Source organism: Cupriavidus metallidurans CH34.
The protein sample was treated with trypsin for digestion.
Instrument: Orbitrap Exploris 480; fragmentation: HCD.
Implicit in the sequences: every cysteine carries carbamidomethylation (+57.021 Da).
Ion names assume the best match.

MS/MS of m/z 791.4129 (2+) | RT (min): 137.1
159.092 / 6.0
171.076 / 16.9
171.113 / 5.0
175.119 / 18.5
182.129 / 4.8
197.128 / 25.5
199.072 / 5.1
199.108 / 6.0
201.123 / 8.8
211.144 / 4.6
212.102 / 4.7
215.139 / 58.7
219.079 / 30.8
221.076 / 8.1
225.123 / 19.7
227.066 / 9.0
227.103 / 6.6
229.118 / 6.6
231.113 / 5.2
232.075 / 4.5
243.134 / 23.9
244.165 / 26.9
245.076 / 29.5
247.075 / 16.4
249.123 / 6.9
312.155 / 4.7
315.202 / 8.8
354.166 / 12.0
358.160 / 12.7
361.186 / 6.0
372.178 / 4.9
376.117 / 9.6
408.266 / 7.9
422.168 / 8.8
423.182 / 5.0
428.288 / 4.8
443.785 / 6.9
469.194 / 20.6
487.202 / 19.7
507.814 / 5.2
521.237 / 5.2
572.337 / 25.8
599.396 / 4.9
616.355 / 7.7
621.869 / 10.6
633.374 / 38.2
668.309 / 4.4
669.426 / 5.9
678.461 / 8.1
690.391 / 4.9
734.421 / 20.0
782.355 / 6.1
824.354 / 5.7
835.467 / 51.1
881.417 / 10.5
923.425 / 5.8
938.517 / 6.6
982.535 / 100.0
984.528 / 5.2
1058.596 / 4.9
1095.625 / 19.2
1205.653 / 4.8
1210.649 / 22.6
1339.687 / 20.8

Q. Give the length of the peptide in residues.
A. Number of residues: 13.

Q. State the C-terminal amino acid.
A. Arginine (R).

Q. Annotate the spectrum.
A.
mz,ion
171.113,internal TP-CO
175.119,y1
199.108,internal TP
201.123,internal DI-CO
211.144,internal PL
215.139,a2
225.123,b2-H2O
227.066,internal ED-H2O
229.118,internal DI
231.113,internal FT-H2O
243.134,b2
245.076,internal ED
249.123,internal FT
354.166,b3-H2O
358.160,internal IED
372.178,b3
469.194,b4-H2O
487.202,b4
633.374,y5
734.421,y6
835.467,y7
982.535,y8
1095.625,y9
1210.649,y10
1339.687,y11

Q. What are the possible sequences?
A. {"EIEDIFTTPLFTR": 0.99}
Apparently also in the isolation window: DMEFNSWAGLLAPK [z=2] - y2 244.165, b2 247.075, y3 315.202, b3 376.117, y4 428.288, y7 669.426